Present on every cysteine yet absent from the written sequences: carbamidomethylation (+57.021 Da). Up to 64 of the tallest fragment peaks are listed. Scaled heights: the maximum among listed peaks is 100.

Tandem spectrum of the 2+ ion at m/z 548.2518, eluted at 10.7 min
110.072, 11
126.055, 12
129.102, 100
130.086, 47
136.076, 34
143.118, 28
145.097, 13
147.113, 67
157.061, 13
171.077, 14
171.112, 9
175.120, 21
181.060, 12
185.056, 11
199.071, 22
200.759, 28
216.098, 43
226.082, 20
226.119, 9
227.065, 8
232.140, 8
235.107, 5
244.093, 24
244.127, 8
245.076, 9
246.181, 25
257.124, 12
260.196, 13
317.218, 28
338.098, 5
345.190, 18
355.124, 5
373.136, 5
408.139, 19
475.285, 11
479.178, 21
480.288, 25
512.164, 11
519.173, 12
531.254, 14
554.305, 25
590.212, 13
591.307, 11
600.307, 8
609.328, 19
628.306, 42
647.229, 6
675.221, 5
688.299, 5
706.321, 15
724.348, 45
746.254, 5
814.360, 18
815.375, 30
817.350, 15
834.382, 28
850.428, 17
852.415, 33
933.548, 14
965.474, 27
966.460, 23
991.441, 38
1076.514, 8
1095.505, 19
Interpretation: NEQDEYAVK
Confidence in the match: almost certain, 99%
Mods: none
Calculated mass: 1094.4880 Da
Precursor error: +0.9 ppm
Share of listed intensity explained: 46%
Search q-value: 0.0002
Protein: Acetyl-CoA acetyltransferase, cytosolic (LOC551395, A0A7M7GWF0)
Organism: Apis mellifera
Precursor neutral mass: 1094.489 Da
Marked peaks:
* 129.102 = y1-H2O
* 147.113 = y1
* 130.086 = y1-NH3
* 724.348 = y6
* 216.098 = a2
* 136.076 = imm Y
* 852.415 = y7
* 317.218 = y3
* 480.288 = y4
* 246.181 = y2
* 244.093 = b2
* 479.178 = internal-DEYA
* 226.082 = b2-H2O
* 609.328 = y5
* 408.139 = internal-DEY
* 591.307 = y5-H2O
* 227.065 = b2-NH3
* 355.124 = b3-NH3
* 373.136 = internal-EQD

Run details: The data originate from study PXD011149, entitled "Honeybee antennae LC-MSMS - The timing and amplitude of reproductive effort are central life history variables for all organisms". The sample was prepared from Apis mellifera. Cleaved with trypsin. Mass spectrometer: Q Exactive.